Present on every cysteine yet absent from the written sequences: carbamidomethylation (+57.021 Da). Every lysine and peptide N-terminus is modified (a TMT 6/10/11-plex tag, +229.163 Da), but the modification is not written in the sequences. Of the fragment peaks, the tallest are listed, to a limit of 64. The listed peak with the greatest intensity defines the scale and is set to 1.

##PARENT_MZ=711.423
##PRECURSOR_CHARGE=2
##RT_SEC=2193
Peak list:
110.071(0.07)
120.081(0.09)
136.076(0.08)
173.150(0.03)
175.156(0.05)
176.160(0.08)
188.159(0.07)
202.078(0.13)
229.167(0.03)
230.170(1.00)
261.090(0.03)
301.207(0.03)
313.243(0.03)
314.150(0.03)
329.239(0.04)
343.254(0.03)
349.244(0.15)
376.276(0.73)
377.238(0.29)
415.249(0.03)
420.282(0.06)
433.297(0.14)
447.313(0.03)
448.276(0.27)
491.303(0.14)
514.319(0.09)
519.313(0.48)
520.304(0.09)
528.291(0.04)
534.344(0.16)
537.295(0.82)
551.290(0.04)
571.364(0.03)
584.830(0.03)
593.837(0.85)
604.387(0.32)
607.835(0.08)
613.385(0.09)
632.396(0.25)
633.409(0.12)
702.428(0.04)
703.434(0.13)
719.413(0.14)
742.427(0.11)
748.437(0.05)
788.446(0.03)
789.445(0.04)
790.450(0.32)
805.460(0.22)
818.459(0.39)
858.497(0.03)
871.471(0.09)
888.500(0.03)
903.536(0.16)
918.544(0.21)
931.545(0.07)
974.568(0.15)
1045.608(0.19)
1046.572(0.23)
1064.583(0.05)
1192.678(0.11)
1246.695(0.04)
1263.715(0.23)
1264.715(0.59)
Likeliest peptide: FAAIADIDK
How sure: 99%
Modified residues: only the fixed ones
Cleavages seen: 8 of 8
Source protein: Uncharacterized protein (EU348_22070, A0A411DTS3)
Position in protein: 66-74
Order not fixed by the main ion series: none
Peak labels:
120.081  F immonium
230.170  whole tag
349.244  a1
376.276  y1
377.238  b1
420.282  a2
448.276  b2
491.303  y2
519.313  b3
604.387  y3
632.396  b4
703.434  b5
719.413  y4
790.450  y5
818.459  b6
903.536  y6
931.545  b7
974.568  y7
1045.608  y8
1046.572  b8

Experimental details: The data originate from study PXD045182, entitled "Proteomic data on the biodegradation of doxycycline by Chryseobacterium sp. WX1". The sample originates from Chryseobacterium sp. P567. The sample: strain: WX1; material: cells; time: 24 h; medium: doxycycline degradation medium. Proteins were proteolysed with trypsin. Instrument used: Orbitrap Exploris 480. Fragmentation used: HCD.